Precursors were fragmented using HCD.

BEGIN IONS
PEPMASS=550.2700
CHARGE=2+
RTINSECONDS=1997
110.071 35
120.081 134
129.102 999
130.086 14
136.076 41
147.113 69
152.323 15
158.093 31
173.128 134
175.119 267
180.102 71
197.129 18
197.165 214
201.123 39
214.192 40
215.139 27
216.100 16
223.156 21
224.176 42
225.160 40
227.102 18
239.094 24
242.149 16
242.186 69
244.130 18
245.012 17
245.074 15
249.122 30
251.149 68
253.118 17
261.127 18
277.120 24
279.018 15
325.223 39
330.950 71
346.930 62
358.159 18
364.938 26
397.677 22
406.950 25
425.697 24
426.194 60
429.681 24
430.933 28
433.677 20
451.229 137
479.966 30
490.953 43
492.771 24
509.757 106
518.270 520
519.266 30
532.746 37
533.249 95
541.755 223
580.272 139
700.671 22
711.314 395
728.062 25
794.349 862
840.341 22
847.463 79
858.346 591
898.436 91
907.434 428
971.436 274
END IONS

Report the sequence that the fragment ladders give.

Precursor neutral mass is 1098.525 Da (m/z 550.2700, charge state 2+).

Starting from water plus a proton (19.018), the y series reads from the C-terminus:
y1 175.119: +156.101 = R
y3 451.229: +276.110 = perhaps E + F (order unknown)
y4 580.272: +129.043 = E
y5 711.314: +131.042 = M
y6 858.346: +147.032 = M(+15.99)
y7 971.436: +113.090 = L/I
From the final y ion to the whole peptide (MH+): 128.10 = K

Partial sequence: KLM[Oxidation]ME[276.110 Da]R. Leu and Ile weigh the same, so both are written L.

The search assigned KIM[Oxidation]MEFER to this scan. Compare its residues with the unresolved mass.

FE accounts for the 276.110 gap (calc. 276.111).
The peptide's calculated mass is 1098.520 Da.

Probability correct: 0.98
Peaks accounted for: y_1 at 175.119, y_3 at 451.229, y_4 at 580.272, y_5 at 711.314, y_6 at 858.346, y_6²⁺ at 429.681, y_7 at 971.436, b_2 at 242.186, y_1-NH3 at 158.093, y_6-CH4SO at 794.349, y_6-H2O at 840.341, y_6-CH4SO²⁺ at 397.677, y_7-CH4SO at 907.434, b_2-H2O at 224.176, b_2-NH3 at 225.160, b_3-CH4SO at 325.223, a_2 at 214.192, precursor-CH4SO²⁺ at 518.270, precursor-NH3²⁺ at 541.755, Imm-F at 120.081